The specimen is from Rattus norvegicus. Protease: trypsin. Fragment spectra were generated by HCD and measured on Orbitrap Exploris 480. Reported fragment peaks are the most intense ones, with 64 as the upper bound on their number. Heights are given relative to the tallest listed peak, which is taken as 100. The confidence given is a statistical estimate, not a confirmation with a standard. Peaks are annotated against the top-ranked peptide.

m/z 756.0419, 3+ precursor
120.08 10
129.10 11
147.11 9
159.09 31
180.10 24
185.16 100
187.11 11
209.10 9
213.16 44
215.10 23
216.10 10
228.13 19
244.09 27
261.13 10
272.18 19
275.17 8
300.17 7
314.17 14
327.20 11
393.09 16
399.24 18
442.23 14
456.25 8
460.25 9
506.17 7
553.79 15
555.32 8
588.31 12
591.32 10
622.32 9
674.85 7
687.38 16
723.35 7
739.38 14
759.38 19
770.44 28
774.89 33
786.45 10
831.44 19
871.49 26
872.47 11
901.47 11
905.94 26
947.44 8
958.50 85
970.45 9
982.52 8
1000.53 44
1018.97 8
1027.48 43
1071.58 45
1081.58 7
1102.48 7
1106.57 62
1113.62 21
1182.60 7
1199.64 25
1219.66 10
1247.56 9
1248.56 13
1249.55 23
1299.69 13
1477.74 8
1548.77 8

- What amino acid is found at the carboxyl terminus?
  K (lysine).

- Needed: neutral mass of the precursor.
  The neutral mass is 2265.104 Da, from (m/z − 1.00728) × 3.

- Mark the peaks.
  120.08 -> imm F, 129.10 -> y1-H2O, 147.11 -> y1, 185.16 -> a2, 209.10 -> int. HA, 213.16 -> b2, 216.10 -> int. NE-CO, 244.09 -> int. NE, 275.17 -> y2, 327.20 -> b3, 393.09 -> int. NEC[Methylthio], 456.25 -> b4, 506.17 -> int. NEC[Methylthio]L, 553.79 -> y9²⁺, 622.32 -> y5, 674.85 -> y11²⁺, 739.38 -> y12²⁺, 759.38 -> y6, 774.89 -> y13²⁺, 831.44 -> y14²⁺, 872.47 -> y7, 905.94 -> y15²⁺, 970.45 -> y16²⁺, 1018.97 -> y17-NH3²⁺, 1027.48 -> y17²⁺, 1106.57 -> y9, 1219.66 -> y10, 1477.74 -> y12, 1548.77 -> y13

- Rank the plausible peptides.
  1) LVNEC[Methylthio]LAEELPHIHAFEQK, 99%
Looks chimeric with: DVVQLGDVVQGVER (2+), giving 215.10 -> b2, 314.17 -> b3, 442.23 -> b4, 460.25 -> y4, 555.32 -> b5, 588.31 -> y5, 687.38 -> y6, 786.45 -> y7, 901.47 -> y8, 958.50 -> y9, 1071.58 -> y10, 1199.64 -> y11